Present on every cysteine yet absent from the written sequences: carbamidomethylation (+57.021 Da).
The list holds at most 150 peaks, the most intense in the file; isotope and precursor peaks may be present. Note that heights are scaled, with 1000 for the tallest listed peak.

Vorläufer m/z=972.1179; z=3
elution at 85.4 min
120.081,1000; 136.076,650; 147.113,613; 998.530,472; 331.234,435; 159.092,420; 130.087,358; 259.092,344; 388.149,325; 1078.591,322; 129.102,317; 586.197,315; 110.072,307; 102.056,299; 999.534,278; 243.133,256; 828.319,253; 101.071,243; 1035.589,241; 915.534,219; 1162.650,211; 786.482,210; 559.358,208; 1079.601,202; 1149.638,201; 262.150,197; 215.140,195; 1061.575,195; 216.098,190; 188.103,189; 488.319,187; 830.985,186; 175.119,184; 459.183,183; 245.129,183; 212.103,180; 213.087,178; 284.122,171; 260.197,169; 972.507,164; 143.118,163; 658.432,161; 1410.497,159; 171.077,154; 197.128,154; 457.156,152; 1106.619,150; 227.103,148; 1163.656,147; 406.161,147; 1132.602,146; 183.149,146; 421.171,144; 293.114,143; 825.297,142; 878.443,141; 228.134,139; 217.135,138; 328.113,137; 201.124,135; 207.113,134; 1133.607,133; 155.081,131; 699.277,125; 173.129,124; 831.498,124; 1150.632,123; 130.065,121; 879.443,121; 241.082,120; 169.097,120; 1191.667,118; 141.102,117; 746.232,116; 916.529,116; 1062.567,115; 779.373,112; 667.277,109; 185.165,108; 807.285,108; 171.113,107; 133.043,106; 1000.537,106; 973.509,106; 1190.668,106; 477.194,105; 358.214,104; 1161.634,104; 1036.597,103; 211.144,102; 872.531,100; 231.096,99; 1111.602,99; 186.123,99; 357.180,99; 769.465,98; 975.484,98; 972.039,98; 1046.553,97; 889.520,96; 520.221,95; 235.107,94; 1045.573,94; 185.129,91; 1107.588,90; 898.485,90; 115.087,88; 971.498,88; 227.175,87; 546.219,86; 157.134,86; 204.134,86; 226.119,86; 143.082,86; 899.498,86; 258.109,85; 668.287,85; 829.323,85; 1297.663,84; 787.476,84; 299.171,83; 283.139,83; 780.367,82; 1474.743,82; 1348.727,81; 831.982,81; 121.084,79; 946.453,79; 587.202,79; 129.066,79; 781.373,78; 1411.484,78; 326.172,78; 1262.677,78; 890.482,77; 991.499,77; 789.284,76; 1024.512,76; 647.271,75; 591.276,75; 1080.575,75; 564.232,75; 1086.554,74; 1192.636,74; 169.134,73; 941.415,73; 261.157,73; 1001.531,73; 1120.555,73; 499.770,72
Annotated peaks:
m/z 147.11: y1 +K
m/z 260.20: y2 +L
m/z 331.23: y3 +A
m/z 488.32: y4 +R[Deamidated]
m/z 559.36: y5 +A
m/z 658.43: y6 +V
m/z 786.48: y7 +Q
m/z 915.53: y8 +E
m/z 1078.59: y9 +Y
m/z 1149.64: y10 +A
m/z 259.09: b2 +EE
m/z 406.16: b3 +F
m/z 477.19: b4 +A
m/z 564.23: b5 +S
m/z 825.30: b7 +TC
m/z 1410.50: b12
m/z 129.10: y1-H2O
m/z 130.09: y1-NH3
m/z 769.47: y7-NH3
m/z 1061.58: y9-NH3
m/z 1132.60: y10-NH3
m/z 241.08: b2-H2O
m/z 388.15: b3-H2O
m/z 459.18: b4-H2O
m/z 546.22: b5-H2O
m/z 647.27: b6-H2O
m/z 102.06: a1
m/z 231.10: a2
m/z 143.12: VA-CO internal
m/z 157.13: LA-CO internal
m/z 171.11: VA internal
m/z 185.13: LA internal
m/z 207.11: AY-CO internal
m/z 213.09: PD internal
m/z 215.14: EI-CO internal
m/z 228.13: QV internal
m/z 235.11: AY internal
m/z 243.13: EI internal
m/z 258.11: EQ internal
m/z 293.11: YE internal
m/z 299.17: QVA internal
m/z 328.11: PDD internal
m/z 357.18: EQV internal
m/z 421.17: YEQ internal
m/z 457.16: PDDE internal
m/z 586.20: PDDEE internal
m/z 101.07: Imm-Q
m/z 120.08: Imm-F
m/z 133.04: Imm-C(cam)
m/z 136.08: Imm-Y
m/z 121.08: Imm-F iso1
m/z 587.20: PDDEE internal iso1
m/z 1079.60: y9 iso1
m/z 1133.61: y10-NH3 iso1
m/z 1150.63: y10 iso1
Possible sequences:
#1 EEFASTCPDDEEIELAYEQVAR[Deamidated]ALK (confidence 90%)
Mods: citrullination on R22
Chemical formula: C125H192N30O48S
Error: +3.2 ppm
Bond coverage: 16 of 24
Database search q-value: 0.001
Taxon: Mus musculus
Order taken from the database: T6-C7, P8-E12, I13-L15

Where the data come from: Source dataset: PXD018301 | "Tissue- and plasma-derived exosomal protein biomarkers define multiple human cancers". Species in the dataset: Homo sapiens and Mus musculus. Recorded for this sample: strain: 4T1 (breast cancer cell line); material: exosomes from cell culture supernatant; extract: sequential ultracentrifugation, tryptic digest. Cleavage enzyme: trypsin. How were the ions fragmented? By HCD.